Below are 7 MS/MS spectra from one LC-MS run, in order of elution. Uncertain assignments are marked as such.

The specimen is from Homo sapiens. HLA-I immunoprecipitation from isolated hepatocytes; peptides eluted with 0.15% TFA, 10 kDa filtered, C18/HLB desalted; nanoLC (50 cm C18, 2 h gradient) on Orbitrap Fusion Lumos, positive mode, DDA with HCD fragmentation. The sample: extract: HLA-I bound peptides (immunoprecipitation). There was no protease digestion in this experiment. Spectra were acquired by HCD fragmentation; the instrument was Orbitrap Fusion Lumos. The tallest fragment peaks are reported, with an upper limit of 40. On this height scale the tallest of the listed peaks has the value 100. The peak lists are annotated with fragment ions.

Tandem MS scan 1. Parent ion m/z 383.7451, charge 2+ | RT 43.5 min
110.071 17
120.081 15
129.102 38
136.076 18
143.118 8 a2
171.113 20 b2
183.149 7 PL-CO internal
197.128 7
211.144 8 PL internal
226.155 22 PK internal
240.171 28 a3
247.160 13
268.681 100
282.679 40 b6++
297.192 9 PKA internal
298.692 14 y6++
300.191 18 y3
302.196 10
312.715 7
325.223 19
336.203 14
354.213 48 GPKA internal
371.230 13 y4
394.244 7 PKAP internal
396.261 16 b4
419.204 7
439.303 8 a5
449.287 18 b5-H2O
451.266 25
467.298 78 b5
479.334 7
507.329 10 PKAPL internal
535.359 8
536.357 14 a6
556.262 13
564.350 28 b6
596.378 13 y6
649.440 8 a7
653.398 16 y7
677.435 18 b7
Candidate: IGPKAPLA
Assignment confidence: 0.90
Could also be: n/a

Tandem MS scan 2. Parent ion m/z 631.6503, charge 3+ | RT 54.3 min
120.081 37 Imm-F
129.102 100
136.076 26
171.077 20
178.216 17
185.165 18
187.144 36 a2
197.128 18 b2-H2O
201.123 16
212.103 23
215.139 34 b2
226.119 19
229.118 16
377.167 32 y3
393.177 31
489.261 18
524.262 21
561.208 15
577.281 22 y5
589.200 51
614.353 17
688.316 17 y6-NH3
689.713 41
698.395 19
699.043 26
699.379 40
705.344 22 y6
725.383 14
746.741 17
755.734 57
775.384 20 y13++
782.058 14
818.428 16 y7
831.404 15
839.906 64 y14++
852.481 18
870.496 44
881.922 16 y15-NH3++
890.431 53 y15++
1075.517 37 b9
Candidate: LTEEQRNGFIQSLKDD
Assignment confidence: 0.90
Could also be: n/a

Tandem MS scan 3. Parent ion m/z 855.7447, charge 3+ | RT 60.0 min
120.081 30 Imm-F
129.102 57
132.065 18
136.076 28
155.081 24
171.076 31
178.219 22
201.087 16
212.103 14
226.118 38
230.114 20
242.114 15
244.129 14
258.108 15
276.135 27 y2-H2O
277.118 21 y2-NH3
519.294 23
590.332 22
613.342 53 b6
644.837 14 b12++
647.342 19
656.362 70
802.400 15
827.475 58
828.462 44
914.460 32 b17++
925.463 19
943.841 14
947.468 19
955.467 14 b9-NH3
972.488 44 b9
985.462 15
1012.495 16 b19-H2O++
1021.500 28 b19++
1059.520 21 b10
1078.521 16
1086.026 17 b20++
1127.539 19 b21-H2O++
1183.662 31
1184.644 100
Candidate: SRVVGNPFDSKTEQGPQVDETQF
Assignment confidence: 0.90
Could also be: n/a

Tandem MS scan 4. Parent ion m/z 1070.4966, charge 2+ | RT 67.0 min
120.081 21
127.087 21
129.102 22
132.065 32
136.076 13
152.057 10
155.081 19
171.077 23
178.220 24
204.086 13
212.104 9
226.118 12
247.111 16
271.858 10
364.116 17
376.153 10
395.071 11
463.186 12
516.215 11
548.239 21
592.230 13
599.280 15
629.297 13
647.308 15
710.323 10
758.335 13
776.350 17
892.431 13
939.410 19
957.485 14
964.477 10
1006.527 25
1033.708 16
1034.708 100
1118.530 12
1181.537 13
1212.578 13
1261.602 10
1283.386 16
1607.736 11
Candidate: unknown

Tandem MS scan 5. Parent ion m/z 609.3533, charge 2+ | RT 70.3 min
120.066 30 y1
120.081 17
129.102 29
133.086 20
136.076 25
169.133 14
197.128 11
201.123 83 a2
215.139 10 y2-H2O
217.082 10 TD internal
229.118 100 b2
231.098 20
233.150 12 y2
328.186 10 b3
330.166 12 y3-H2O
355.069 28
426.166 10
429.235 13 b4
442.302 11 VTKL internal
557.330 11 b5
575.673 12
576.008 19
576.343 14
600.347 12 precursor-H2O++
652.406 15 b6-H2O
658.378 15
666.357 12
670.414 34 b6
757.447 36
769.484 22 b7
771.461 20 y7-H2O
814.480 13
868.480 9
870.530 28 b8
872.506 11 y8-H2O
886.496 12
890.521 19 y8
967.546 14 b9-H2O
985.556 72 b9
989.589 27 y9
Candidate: VEVTKLVTDLT
Assignment confidence: 0.99
Could also be: n/a

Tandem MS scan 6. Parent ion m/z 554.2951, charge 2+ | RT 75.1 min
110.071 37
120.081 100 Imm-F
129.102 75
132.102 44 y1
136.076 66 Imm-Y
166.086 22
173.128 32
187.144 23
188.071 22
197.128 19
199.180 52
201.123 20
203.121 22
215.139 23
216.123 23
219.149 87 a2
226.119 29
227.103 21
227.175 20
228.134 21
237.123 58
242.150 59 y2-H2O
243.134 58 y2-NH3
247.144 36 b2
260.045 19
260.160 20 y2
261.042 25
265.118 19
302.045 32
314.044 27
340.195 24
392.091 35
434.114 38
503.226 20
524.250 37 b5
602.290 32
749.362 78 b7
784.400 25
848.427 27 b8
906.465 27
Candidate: FVYGGPQVQL
Assignment confidence: 0.95
Could also be: n/a

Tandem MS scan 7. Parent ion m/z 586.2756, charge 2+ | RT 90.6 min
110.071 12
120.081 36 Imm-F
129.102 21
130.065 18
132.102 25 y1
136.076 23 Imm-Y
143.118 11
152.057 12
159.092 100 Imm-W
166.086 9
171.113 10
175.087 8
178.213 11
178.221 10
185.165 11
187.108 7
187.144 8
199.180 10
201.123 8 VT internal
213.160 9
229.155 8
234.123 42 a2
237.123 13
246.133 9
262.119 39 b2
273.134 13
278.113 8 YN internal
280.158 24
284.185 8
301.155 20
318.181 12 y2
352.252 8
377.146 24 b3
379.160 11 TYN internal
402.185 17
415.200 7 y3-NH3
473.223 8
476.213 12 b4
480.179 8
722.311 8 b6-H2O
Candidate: NFDVTYNWI
Assignment confidence: 0.90
Could also be: n/a